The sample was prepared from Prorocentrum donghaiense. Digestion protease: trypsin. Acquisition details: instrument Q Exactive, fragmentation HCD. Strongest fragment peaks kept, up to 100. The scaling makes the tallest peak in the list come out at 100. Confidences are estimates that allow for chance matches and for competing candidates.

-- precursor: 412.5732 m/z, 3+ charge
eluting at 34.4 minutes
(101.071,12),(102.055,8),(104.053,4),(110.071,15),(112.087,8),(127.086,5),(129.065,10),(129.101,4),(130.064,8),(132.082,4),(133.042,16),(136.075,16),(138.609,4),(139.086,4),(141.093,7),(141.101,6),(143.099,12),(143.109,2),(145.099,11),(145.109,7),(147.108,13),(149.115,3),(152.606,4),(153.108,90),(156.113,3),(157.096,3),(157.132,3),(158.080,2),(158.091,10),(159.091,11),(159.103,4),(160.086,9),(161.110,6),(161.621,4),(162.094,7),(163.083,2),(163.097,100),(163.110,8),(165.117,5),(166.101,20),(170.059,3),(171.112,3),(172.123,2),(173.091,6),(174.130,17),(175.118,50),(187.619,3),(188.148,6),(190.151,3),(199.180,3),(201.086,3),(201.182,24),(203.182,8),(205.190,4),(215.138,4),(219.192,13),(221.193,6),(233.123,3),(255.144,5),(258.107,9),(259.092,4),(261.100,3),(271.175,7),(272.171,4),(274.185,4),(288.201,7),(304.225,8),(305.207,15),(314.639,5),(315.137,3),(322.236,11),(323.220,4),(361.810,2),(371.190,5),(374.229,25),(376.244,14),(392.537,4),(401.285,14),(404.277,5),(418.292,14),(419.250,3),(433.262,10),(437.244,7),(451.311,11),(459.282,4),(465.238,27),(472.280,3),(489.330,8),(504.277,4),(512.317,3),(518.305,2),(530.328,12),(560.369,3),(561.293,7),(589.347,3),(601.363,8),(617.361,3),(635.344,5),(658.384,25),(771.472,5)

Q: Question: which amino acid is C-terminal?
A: Arginine [R].

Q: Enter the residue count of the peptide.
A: Length: 8 residues.

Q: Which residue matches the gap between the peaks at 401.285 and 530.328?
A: For a gap of 129.043, the match is glutamate (E), with residue mass 129.043.

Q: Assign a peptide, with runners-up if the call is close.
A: (+304.21)-C(+57.02)LGAEILR
Estimated probability: 99%

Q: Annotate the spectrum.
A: 175.118 -> y1, 288.201 -> y2, 401.285 -> y3, 530.328 -> y4, 601.363 -> y5, 658.384 -> y6, 771.472 -> y7, 465.238 -> b1, 635.344 -> b3, 158.091 -> y1-17, 271.175 -> y2-17, 512.317 -> y4-18, 437.244 -> a1, 102.055 -> imm E, 112.087 -> imm R-17, 133.042 -> imm C(cam)

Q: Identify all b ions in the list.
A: b1 and b3.

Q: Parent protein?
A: Tryptophan synthase beta chain-like PALP domain-containing protein (PCOR1329_LOCUS29382, A0ABN9SG27, Prorocentrum cordatum), residues 189 to 196; the same sequence is also encoded elsewhere (other genes: 1).